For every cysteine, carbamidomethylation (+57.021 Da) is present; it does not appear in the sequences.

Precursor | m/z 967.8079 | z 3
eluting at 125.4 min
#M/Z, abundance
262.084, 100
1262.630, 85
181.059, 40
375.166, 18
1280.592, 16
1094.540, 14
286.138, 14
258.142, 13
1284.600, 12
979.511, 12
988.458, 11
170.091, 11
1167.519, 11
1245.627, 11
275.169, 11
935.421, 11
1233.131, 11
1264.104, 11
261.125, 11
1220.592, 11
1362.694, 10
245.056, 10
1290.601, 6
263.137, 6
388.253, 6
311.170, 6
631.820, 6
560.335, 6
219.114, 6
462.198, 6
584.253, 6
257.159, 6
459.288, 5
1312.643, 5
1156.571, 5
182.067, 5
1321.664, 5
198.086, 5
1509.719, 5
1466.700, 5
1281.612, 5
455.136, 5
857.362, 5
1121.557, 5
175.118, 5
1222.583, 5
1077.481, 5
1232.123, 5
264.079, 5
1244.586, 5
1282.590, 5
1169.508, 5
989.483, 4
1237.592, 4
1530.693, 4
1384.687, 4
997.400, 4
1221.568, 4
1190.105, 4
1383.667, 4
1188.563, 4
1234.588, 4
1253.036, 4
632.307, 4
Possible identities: {"NM(ox)ISGSAQADVALLMVPADGNFTTAIQK, carrying a sodium ion in place of a proton (+21.982 Da) at an undetermined site": "possible"}
Precursor neutral mass: 2900.402 Da
Fragment annotation:
ion	m/z
b2-CH4SO	198.09
b2-NH3	245.06
y2-H2O	257.16
y2-NH3	258.14
int M(ox)I	261.13
b2	262.08
y2	275.17
b3-CH4SO	311.17
b3	375.17
y3	388.25
y4	459.29
b4	462.20
y5	560.34
y12^2	631.82
y9	979.51
y10	1094.54
y24^2	1220.59
y12	1262.63
y25^2	1264.10

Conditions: Cleavage enzyme: trypsin. Which instrument and fragmentation? Q Exactive and HCD.